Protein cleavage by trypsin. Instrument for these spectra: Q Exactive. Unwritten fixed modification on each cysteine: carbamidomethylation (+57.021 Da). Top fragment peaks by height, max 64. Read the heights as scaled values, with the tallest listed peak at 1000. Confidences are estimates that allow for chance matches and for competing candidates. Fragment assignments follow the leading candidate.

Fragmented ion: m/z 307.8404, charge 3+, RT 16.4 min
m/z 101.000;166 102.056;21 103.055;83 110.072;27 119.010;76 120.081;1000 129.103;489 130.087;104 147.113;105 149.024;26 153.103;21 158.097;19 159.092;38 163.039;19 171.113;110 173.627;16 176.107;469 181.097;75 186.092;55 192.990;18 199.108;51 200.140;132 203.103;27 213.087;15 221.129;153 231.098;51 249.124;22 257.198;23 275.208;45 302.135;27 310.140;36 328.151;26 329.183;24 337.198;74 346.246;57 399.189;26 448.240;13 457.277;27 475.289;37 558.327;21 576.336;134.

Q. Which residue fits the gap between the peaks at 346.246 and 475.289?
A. The gap equals 129.043 and corresponds to glutamate (E), which has a residue mass of 129.043.

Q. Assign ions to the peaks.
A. 147.11 y1 +K, 275.21 y2 +K, 346.25 y3 +A, 173.63 y3++, 475.29 y4 +E, 576.34 y5 +T, 337.20 y6++ +P, 249.12 b2 +FT, 129.10 y1-H2O, 130.09 y1-NH3, 257.20 y2-H2O, 457.28 y4-H2O, 558.33 y5-H2O, 221.13 a2, 171.11 int TP-CO, 181.10 int TP-H2O, 199.11 int TP, 200.14 int AK, 203.10 int TE-CO, 213.09 int TE-H2O, 231.10 int TE, 302.14 int TEA, 310.14 int PTE-H2O, 328.15 int PTE, 329.18 int EAK, 399.19 int PTEA, 102.06 imm(E), 120.08 imm(F)

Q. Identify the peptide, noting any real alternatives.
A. FTPTEAKK
ID confidence: very high

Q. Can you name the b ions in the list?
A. b2.

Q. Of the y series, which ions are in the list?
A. y1, y2, y3, y4, y5 and y6.

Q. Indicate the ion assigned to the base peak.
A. m/z 120.081 is assigned as imm(F), that is, the immonium ion of phenylalanine.